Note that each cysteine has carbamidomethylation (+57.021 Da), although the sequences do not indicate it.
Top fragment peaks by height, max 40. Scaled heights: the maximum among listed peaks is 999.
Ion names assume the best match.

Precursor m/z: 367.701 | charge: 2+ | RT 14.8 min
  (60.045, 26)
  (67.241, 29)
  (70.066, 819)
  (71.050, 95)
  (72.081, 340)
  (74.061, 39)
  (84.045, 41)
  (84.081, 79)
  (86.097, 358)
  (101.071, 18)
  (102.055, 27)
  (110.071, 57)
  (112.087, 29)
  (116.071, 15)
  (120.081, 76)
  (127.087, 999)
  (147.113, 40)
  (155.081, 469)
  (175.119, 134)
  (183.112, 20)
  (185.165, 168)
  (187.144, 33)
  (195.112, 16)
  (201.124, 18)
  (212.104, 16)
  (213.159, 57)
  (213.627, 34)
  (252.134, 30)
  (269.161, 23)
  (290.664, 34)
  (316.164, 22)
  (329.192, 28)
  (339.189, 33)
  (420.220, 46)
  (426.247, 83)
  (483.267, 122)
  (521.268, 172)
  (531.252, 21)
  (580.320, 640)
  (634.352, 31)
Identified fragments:
175.119 y1
329.192 y3
426.247 y4
213.627 y4++
483.267 y5
580.320 y6
290.664 y6++
339.189 y7++
155.081 b2
252.134 b3
127.087 a2
195.112 internal PP
70.066 imm P
112.087 imm R-NH3
Sequence: GPPGPPGR
Certainty: high
Other possibilities: nothing close
PTMs: none | Theoretical neutral mass: 733.3871 Da | Bonds covered: 6 of 7 | Measured neutral mass: 733.387 Da | Stretches of unproven order: P6-G7

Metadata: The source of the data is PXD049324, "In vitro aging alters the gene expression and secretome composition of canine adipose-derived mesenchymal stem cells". Taxonomy: Canis lupus familiaris. The study asks how in vitro aging (serial passaging) of canine adipose-derived mesenchymal stem cells changes their gene expression and secretome. Conditioned serum-free medium was collected from cells of six donors at passages 3 and 6 and analysed by LC-MS/MS proteomics. Experimental condition: strain: adipose-derived mesenchymal stem cells; material: secretome (conditioned culture medium); health: healthy donor; medium: serum-free DMEM low glucose, 48 h; extract: TCA/deoxycholate protein precipitation, trypsin digest. Enzyme used for proteolysis: trypsin. Acquisition was done on Q Exactive Plus.